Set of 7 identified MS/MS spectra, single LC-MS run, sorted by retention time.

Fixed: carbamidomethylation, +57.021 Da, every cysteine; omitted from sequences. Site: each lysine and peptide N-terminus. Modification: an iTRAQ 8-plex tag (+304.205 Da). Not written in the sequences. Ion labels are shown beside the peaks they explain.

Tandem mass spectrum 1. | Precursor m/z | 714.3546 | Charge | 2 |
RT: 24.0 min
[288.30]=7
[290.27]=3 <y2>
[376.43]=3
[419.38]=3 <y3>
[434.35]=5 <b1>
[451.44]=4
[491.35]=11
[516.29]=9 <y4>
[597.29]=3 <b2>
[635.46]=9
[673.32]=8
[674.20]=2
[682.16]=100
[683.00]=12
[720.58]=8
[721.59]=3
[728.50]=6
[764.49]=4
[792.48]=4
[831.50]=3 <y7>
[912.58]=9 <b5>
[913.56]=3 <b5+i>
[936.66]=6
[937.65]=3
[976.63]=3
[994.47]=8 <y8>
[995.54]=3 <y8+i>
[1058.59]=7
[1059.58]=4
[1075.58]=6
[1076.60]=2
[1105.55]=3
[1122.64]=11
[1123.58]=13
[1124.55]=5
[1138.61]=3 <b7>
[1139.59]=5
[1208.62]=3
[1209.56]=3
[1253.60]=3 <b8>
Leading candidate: EYSVEPEDR
Estimated probability: 90%
Chemical formula: C54[13C]7H94N15[15N]O23 | Precursor mass error: +4.4 ppm | Order not fixed by the main ion series: S3-E5

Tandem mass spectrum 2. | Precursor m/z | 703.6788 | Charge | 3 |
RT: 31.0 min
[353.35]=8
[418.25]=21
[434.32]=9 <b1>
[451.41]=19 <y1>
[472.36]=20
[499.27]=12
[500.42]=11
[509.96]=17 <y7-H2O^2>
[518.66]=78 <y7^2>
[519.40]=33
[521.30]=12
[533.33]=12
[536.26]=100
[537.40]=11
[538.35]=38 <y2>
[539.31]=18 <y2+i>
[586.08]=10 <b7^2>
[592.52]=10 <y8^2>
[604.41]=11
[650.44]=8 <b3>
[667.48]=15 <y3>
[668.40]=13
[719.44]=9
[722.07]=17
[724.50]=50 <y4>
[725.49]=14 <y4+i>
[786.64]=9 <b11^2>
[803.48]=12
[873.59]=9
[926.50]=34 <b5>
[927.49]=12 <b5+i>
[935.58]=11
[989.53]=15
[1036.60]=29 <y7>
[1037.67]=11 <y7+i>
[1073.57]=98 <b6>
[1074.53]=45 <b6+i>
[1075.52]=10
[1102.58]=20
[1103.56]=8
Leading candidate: ETDM[Oxidation]EFPSQGESK
Estimated probability: 99%
Chemical formula: C75[13C]14H141N21[15N]2O33S | Precursor mass error: -2.3 ppm | Order not fixed by the main ion series: T2-D3, M4-E5, S8-Q9

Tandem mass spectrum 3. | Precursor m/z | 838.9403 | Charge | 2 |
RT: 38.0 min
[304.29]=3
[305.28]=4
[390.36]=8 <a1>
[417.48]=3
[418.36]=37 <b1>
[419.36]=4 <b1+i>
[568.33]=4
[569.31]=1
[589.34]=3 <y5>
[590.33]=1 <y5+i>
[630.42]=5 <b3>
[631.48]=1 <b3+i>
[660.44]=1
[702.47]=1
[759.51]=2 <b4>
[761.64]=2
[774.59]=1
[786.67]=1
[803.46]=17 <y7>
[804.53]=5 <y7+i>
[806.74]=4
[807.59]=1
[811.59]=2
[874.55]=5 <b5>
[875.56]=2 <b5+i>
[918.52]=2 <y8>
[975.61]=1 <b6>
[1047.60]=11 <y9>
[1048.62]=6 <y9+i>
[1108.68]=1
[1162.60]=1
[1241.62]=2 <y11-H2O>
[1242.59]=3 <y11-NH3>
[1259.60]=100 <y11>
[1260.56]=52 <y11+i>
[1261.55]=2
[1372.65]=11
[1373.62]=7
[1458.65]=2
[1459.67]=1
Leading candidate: IPDEDTIGTQQR
Estimated probability: 99%
Chemical formula: C63[13C]7H117N20[15N]O26 | Precursor mass error: -1.4 ppm | Order not fixed by the main ion series: P2-D3, G8-R12

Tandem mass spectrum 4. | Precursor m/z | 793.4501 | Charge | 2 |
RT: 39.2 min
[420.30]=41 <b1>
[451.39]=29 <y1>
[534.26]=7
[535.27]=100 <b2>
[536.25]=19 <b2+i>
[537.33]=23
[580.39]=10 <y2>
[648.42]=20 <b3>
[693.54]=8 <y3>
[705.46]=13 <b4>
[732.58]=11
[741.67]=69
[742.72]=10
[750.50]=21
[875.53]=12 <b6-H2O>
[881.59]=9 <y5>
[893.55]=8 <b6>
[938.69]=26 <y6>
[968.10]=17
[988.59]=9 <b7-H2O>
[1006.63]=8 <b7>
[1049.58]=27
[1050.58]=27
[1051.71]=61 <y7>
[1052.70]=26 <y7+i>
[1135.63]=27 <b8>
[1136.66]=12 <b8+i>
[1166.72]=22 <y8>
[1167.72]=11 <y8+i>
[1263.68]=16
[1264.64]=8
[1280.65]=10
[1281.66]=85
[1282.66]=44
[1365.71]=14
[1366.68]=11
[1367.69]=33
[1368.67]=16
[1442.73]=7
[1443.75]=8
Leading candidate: DDLGSTLEK
Estimated probability: 99%
Chemical formula: C54[13C]14H116N16[15N]2O24 | Precursor mass error: +2.3 ppm | Order not fixed by the main ion series: S5-T6

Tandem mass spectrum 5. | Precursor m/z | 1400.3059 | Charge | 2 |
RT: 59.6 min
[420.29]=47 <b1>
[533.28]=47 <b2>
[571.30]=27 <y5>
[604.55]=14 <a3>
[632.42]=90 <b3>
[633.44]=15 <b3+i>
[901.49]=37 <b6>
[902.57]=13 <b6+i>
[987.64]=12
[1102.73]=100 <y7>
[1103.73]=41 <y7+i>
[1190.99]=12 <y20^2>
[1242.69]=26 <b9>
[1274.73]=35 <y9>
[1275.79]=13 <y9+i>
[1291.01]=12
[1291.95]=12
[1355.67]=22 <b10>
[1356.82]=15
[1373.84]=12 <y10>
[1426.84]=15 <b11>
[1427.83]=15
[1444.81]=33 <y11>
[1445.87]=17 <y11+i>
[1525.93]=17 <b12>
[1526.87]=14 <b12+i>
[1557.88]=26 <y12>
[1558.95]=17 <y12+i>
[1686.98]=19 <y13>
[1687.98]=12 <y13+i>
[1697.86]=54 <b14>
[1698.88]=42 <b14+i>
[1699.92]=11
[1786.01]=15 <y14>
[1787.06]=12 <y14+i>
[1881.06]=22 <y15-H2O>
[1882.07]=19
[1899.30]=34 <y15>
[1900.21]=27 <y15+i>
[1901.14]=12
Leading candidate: DIVPGDIVEIAVGDKVPADIR
Estimated probability: 99%
Chemical formula: C111[13C]14H211N31[15N]2O38 | Precursor mass error: -1.1 ppm | Order not fixed by the main ion series: P4-D6, G13-D14, K15-V16, P17-R21

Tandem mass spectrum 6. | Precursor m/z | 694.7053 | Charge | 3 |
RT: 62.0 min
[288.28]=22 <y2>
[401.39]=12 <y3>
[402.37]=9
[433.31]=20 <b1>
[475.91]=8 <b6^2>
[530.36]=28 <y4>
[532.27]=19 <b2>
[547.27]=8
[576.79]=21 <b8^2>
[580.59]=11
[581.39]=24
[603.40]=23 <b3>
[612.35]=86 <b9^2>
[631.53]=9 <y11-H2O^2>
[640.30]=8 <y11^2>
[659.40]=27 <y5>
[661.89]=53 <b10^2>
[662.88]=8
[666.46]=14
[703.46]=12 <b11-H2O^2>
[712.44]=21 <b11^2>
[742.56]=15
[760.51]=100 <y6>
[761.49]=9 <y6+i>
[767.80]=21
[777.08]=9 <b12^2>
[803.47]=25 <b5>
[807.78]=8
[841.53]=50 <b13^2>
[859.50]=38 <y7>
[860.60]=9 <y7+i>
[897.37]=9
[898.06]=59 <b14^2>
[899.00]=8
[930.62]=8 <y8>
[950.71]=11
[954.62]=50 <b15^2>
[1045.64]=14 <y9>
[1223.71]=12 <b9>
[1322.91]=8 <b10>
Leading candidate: QVAAEFSDAVTEEILR
Estimated probability: 99%
Chemical formula: C84[13C]7H148N23[15N]O31 | Precursor mass error: -0.3 ppm | Order not fixed by the main ion series: A4-E5

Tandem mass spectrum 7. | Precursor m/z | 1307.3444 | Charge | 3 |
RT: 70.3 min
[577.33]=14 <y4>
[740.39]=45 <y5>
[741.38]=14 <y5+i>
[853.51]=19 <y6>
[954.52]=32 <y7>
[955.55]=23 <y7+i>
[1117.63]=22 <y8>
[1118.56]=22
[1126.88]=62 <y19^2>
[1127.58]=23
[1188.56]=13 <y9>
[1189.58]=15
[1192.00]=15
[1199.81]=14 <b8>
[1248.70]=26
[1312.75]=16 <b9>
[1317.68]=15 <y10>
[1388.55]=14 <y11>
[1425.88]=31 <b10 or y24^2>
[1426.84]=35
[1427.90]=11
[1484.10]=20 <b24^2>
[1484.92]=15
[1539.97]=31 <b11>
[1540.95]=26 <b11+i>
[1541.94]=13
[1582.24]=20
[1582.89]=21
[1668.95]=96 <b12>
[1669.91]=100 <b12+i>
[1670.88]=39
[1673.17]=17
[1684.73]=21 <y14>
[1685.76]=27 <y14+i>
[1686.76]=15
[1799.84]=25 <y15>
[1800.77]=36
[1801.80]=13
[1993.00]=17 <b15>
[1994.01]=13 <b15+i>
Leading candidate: QILLGIQELLNEPNIQDPAQAEAYTIYCQNR
Estimated probability: 99%
Chemical formula: C165[13C]7H275N46[15N]O55S | Precursor mass error: +0.5 ppm | Order not fixed by the main ion series: Q1-E8, L10-N11, P13-I15, P18-Q20, C28-R31

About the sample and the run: The sample comes from Rattus rattus. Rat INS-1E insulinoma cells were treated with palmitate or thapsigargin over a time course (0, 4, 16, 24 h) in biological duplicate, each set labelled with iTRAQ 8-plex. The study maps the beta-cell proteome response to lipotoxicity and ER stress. Conditions of this sample: material: INS-1E insulinoma cells; strain: INS-1E. Proteins were digested with trypsin. Data were collected with CID fragmentation on LTQ Orbitrap Velos. Fragment tolerance: 0.5 m/z.